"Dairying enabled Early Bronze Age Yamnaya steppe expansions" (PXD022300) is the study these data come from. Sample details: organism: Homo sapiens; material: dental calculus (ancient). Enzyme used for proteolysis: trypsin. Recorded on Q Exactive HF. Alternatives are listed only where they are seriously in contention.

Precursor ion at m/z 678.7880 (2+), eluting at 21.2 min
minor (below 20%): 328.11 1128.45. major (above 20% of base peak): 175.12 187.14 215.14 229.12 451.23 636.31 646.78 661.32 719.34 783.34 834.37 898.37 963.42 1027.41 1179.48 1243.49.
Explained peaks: 175.12 -> y1; 451.23 -> y3; 636.31 -> y5; 783.34 -> y6; 898.37 -> y7; 1027.41 -> y8; 1128.45 -> y9; 1243.49 -> y10; 229.12 -> b2; 719.34 -> y6-CH4SO; 834.37 -> y7-CH4SO; 963.42 -> y8-CH4SO; 1179.48 -> y10-CH4SO; 646.78 -> parent-CH4SO++
Suggested sequence: IN[Deamidated]TEN[Deamidated]M[Oxidation]GQFER
Match confidence: almost certain, 99%
Also possible: none in contention
Modifications: deamidation on N2, deamidation on N5 and oxidation on M6
Calculated monoisotopic mass: 1355.5663 Da
Precursor error: -3.6 ppm
Observed mass: 1355.561 Da
Order not fixed by the main ion series: G7-Q8, F9-E10